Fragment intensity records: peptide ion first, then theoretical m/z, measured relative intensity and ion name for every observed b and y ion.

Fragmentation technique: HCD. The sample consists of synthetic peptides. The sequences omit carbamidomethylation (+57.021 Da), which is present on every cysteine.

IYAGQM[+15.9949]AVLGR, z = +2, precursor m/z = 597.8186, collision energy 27
175.1190 0.040 y1
232.1404 0.350 y2
277.1547 1.000 b2
331.6863 0.010 y6^2
345.2245 0.400 y3
348.1918 0.240 b3
395.7156 0.090 y7^2
405.2133 0.030 b4
424.2263 0.130 y8^2
444.2929 0.160 y4
459.7449 0.600 y9^2
515.3300 0.240 y5
533.2719 0.040 b5
541.2766 0.510 y10^2
662.3654 0.240 y6
680.3073 0.020 b6
751.3444 0.020 b7
790.4240 0.090 y7
847.4454 0.490 y8
850.4128 0.040 b8
918.4825 0.980 y9
963.4968 0.020 b9
1081.5459 0.110 y10

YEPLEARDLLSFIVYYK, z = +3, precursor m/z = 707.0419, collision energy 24
293.1132 0.320 b2
310.1761 0.010 y2
473.2395 0.020 y3
544.2745 0.010 b9^2
572.3079 0.030 y4
600.8166 0.010 b10^2
685.3920 0.020 y5
744.4165 0.030 y12^2
808.9377 0.070 y13^2
832.4603 0.020 y6
865.4798 0.040 y14^2
914.0062 1.000 y15^2
919.4924 0.050 y7
978.5275 0.020 y16^2
1032.5764 0.010 y8

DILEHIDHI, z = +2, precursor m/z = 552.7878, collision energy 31
229.1183 1.000 b2
269.1608 0.140 y2
317.6690 0.040 y5^2
342.2024 0.260 b3
382.1903 0.060 y6^2
438.7323 0.600 y7^2
471.2449 0.150 b4
608.3038 0.410 b5
634.3307 0.590 y5
721.3879 0.280 b6
763.3734 0.740 y6
836.4149 0.050 b7
876.4574 0.760 y7

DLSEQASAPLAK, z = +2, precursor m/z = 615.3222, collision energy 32
147.1128 0.150 y1
218.1499 0.220 y2
229.1183 0.430 b2
316.1503 0.150 b3
331.2340 0.050 y3
393.2294 0.020 y8^2
428.2867 1.000 y4
445.1929 0.040 b4
499.3239 0.220 y5
573.2515 0.030 b5
586.3559 0.520 y6
644.2886 0.050 b6
657.3930 0.590 y7
731.3206 0.010 b7
785.4516 0.270 y8
802.3577 0.010 b8
914.4942 0.180 y9
1001.5262 0.420 y10

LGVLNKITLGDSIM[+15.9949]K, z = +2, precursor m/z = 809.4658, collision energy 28
147.1128 0.160 y1
171.1128 0.060 b2
270.1812 0.710 b3
294.1482 0.680 y2
383.2653 0.150 b4
407.2323 0.090 y3
494.2643 0.610 y4
497.3082 0.220 b5
561.3154 0.040 y10^2
562.8373 0.040 b11^2
606.3533 0.100 b12^2
609.2913 0.090 y5
618.3369 0.190 y11^2
625.4032 0.390 b6
662.8954 0.020 b13^2
666.3127 0.570 y6
674.8788 0.500 y12^2
724.4131 0.200 y13^2
736.4131 0.060 b14^2
738.4872 0.760 b7
752.9238 0.240 y14^2
779.3968 0.340 y7
839.5349 0.260 b8
880.4445 1.000 y8
952.6190 0.250 b9
993.5285 0.810 y9
1009.6404 0.070 b10
1121.6234 0.270 y10
1124.6674 0.310 b11
1211.6995 0.100 b12
1235.6664 0.410 y11
1324.7834 0.140 b13
1348.7505 0.070 y12
1471.8188 0.040 b14

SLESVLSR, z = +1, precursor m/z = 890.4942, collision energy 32
175.1190 0.740 y1
201.1234 0.280 b2
262.1510 0.150 y2
330.1660 0.240 b3
375.2350 0.090 y3
417.1980 0.380 b4
474.3035 0.080 y4
516.2664 0.200 b5
561.3355 1.000 y5
629.3505 0.100 b6
690.3781 0.070 y6

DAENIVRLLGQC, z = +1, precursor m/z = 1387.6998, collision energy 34
179.0485 0.050 y1
187.0713 0.030 b2
307.1071 0.030 y2
316.1139 0.080 b3
364.1285 0.050 y3
430.1569 0.390 b4
477.2126 0.040 y4
543.2409 0.460 b5
590.2966 0.100 y5
642.3093 0.180 b6
746.3978 0.100 y6
798.4105 0.290 b7
845.4662 0.090 y7
911.4945 0.090 b8
958.5502 0.080 y8
1024.5786 0.060 b9
1072.5931 0.420 y9
1081.6000 0.070 b10
1201.6357 0.030 y10
1209.6586 0.330 b11
1272.6729 1.000 y11

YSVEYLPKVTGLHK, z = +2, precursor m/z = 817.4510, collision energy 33
147.1128 0.210 y1
251.1026 0.240 b2
284.1717 0.200 y2
350.1711 0.050 b3
440.2742 0.090 y8^2
454.2773 0.100 y4
479.2137 0.260 b4
555.3250 0.180 y5
578.3478 0.050 y10^2
654.3933 0.140 y6
692.4034 0.050 y12^2
735.9194 0.050 y13^2
782.4883 0.060 y7
879.5411 1.000 y8
992.6251 0.200 y9
1155.6885 0.240 y10
1284.7311 0.160 y11

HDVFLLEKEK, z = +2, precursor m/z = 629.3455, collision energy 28
147.1128 1.000 y1
253.0931 0.930 b2
276.1554 0.140 y2
352.1616 0.300 b3
404.2504 0.130 y3
499.2299 0.140 b4
533.2930 0.130 y4
556.2928 0.370 b9^2
560.8160 0.080 y9^2
612.3140 0.270 b5
725.3981 0.280 b6
759.4611 0.120 y6
854.4407 0.410 b7
906.5295 0.300 y7
982.5356 0.140 b8
1005.5979 0.620 y8
1120.6249 0.470 y9

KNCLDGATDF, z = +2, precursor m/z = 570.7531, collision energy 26
166.0863 0.930 y1
243.1452 0.040 b2
281.1132 0.900 y2
344.6578 0.020 b6^2
380.1763 0.110 b7^2
382.1609 0.250 y3
403.1758 0.060 b3
430.7002 0.080 b8^2
488.2137 0.080 b9^2
510.2195 0.050 y5
516.2599 0.190 b4
625.2464 0.040 y6
631.2868 0.330 b5
688.3083 0.200 b6
759.3454 0.690 b7
860.3931 0.640 b8
975.4200 1.000 b9

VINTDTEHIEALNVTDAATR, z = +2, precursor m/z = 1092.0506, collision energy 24
418.2408 0.667 y4
847.4268 0.333 y8
910.4265 0.333 b8
985.9743 0.333 y18^2
1023.5106 0.667 b9
1031.5480 0.333 y10
1160.5906 1.000 y11
1273.6747 0.333 y12
1410.7335 0.333 y13

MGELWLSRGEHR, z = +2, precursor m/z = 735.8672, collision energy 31
175.1190 0.780 y1
189.0692 0.090 b2
312.1779 1.000 y2
318.1118 0.320 b3
371.1912 0.010 y6^2
427.7332 0.020 y7^2
431.1959 0.100 b4
441.2205 0.010 y3
498.2419 0.120 y4
520.7728 0.040 y8^2
577.3149 0.320 y9^2
617.2752 0.080 b5
641.8362 0.030 y10^2
648.8113 0.020 b11^2
654.3430 0.010 y5
670.3469 0.020 y11^2
730.3593 0.040 b6
741.3751 0.030 y6
854.4591 0.020 y7
973.4924 0.060 b8
1030.5139 0.030 b9
1040.5385 0.020 y8
1159.5564 0.550 b10
1296.6154 0.310 b11